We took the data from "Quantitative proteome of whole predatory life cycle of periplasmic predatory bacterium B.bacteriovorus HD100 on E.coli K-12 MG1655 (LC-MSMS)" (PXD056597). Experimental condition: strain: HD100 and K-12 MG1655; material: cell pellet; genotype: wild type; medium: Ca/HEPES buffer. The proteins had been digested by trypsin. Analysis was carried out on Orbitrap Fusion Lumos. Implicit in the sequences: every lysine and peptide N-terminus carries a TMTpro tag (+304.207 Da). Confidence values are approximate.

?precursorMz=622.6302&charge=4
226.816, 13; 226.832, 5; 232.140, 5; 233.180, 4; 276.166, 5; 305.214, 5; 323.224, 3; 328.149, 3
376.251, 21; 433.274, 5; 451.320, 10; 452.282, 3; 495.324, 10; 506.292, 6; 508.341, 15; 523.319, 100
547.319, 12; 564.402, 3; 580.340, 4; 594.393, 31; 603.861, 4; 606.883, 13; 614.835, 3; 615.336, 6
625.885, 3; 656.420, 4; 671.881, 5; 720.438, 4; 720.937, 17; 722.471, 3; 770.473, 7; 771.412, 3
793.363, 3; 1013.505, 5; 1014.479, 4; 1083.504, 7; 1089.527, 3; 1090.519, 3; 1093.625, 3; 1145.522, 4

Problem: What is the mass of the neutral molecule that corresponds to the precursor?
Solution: Neutral mass = 4 × (m/z − 1.00728) = 2486.492 Da.

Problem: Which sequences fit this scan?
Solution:
* IKFSQVEVPETLGK [very strong, 99%]

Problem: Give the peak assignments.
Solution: cleaved tag (305.214), PET internal (328.149), y1+ (451.320), y2+ (508.341), b5++ (606.883), b6++ (656.420), b7++ (720.937), y4+ (722.471), b8++ (770.473)

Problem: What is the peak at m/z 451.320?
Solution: m/z 451.320 is labelled y1+, which refers to the last residue (K), charge 1+.

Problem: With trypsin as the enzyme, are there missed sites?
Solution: n = 1; after K2.

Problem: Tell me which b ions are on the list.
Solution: b5, b6, b7 and b8.